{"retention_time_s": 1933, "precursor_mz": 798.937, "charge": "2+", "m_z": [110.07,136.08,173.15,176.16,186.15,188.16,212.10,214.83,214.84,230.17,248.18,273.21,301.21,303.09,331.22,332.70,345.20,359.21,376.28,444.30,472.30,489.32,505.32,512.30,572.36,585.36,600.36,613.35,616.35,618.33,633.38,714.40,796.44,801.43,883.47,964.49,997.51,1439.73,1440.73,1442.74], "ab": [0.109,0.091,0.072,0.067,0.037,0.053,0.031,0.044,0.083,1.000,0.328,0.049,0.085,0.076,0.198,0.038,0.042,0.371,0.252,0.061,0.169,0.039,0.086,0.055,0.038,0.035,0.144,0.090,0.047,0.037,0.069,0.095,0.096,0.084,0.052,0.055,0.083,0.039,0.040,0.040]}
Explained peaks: 376.28 y1 +K(+229.16), 505.32 y2 +E, 633.38 y3 +Q, 796.44 y4 +Y, 883.47 y5 +S, 997.51 y6 +N, 359.21 b1 +(+229.16)-E, 472.30 b2 +L, 600.36 b3 +Q, 714.40 b4 +N, 801.43 b5 +S, 964.49 b6 +Y, 616.35 y3-NH3, 331.22 a1, 444.30 a2, 572.36 a3, 136.08 imm. Y, 230.17 cleaved tag
Ranked matches: {"(+229.16)-ELQNSYQEK(+229.16)": 0.99}
Theoretical neutral mass: 1595.8561 Da
Intensity explained: 67%
Cleavages seen: 8 of 8
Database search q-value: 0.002
Protein match: Nuclear segregation protein (PF3D7_0617200, C6KT13)
Protein positions: 199-207
Taxon: Plasmodium falciparum
Precursor neutral mass: 1595.859 Da
Stretches of unproven order: none

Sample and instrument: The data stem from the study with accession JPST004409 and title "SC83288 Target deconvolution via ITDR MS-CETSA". Organism: Plasmodium falciparum. Sample conditions: run type: fraction series; material: live cells; treatment: SC83288 dose series and vehicle (DMSO); thermal challenge temperature: 37 °C; TMT channels: 10-point SC83288 concentration range and DMSO; fraction: 8. Peptides were generated by digestion with trypsin. Mass spectrometer: Q Exactive. Fragmentation method: HCD.